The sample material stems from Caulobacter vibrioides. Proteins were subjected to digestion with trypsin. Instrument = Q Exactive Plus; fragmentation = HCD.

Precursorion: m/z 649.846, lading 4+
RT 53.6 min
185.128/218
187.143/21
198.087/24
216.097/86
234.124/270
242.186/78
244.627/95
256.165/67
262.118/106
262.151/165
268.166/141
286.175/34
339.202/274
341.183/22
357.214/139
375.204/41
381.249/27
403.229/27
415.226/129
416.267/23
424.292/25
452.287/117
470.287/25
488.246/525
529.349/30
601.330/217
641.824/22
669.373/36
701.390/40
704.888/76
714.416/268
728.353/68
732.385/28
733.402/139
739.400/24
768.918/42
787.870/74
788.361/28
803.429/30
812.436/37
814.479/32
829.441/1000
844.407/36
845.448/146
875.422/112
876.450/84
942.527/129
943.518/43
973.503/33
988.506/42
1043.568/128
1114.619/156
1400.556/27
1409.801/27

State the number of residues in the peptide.
It contains 24 residues.

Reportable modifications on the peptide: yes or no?
None to report.

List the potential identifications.
KLPDKAIDVIDEAGASQMLLPESR (confidence 99%)

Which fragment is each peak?
mz,ion
198.09,internal-GAS-H2O
216.10,internal-GAS
242.19,b2
244.63,y4(2+)
256.17,b7(3+)
262.15,y2
341.18,internal-PDK
488.25,y4
601.33,y5
669.37,b12(2+)
704.89,b13(2+)
714.42,y6
733.40,b14(2+)
768.92,b15(2+)
803.43,b16-H2O(2+)
812.44,b16(2+)
845.45,y7
973.50,y8